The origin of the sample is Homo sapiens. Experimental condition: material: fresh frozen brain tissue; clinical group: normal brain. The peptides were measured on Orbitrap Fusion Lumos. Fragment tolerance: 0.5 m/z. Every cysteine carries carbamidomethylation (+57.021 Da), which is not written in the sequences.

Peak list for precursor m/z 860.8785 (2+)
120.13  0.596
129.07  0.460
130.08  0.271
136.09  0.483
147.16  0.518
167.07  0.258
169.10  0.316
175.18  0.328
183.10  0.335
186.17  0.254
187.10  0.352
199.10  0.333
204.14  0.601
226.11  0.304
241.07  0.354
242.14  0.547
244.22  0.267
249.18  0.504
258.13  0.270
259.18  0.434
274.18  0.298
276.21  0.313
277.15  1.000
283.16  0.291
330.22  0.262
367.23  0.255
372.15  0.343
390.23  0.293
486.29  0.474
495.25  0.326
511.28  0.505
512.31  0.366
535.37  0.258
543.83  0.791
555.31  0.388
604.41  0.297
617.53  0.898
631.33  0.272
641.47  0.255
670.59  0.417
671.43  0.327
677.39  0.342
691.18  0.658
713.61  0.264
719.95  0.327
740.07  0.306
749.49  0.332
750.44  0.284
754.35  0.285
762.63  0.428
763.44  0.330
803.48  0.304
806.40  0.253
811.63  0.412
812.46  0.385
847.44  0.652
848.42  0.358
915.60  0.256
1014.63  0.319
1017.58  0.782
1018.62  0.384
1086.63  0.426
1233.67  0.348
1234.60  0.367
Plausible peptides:
- EFLFS(+79.97)PNDSASDIAK (prob. 99%)
Chemical formula: C73H110N17O29P
Monoisotopic mass: 1719.7393 Da
Precursor error: +1.8 ppm
Bonds covered: 7 of 14
Source protein: Ubiquitin-like protein 3 (UBL3, O95164)
Observed mass: 1719.742 Da
Fragment assignments:
120.13  0.596 (immonium F)
129.07  0.460 (y1-H2O)
130.08  0.271 (?)
136.09  0.483 (?)
147.16  0.518 (y1)
167.07  0.258 (?)
169.10  0.316 (?)
175.18  0.328 (?)
183.10  0.335 (?)
186.17  0.254 (?)
187.10  0.352 (?)
199.10  0.333 (?)
204.14  0.601 (?)
226.11  0.304 (?)
241.07  0.354 (?)
242.14  0.547 (?)
244.22  0.267 (?)
249.18  0.504 (a2)
258.13  0.270 (?)
259.18  0.434 (b2-H2O)
274.18  0.298 (?)
276.21  0.313 (?)
277.15  1.000 (b2)
283.16  0.291 (?)
330.22  0.262 (?)
367.23  0.255 (?)
372.15  0.343 (b3-H2O)
390.23  0.293 (b3)
486.29  0.474 (?)
495.25  0.326 (?)
511.28  0.505 (?)
512.31  0.366 (?)
535.37  0.258 (?)
543.83  0.791 (?)
555.31  0.388 (?)
604.41  0.297 (y6)
617.53  0.898 (?)
631.33  0.272 (?)
641.47  0.255 (?)
670.59  0.417 (?)
671.43  0.327 (?)
677.39  0.342 (?)
691.18  0.658 (y7)
713.61  0.264 (?)
719.95  0.327 (?)
740.07  0.306 (?)
749.49  0.332 (?)
750.44  0.284 (?)
754.35  0.285 (?)
762.63  0.428 (?)
763.44  0.330 (?)
803.48  0.304 (?)
806.40  0.253 (y8)
811.63  0.412 (precursor-H3PO4++)
812.46  0.385 (?)
847.44  0.652 (?)
848.42  0.358 (?)
915.60  0.256 (b7)
1014.63  0.319 (?)
1017.58  0.782 (y10)
1018.62  0.384 (y10 iso1)
1086.63  0.426 (y11-H3PO4)
1233.67  0.348 (y12-H3PO4)
1234.60  0.367 (?)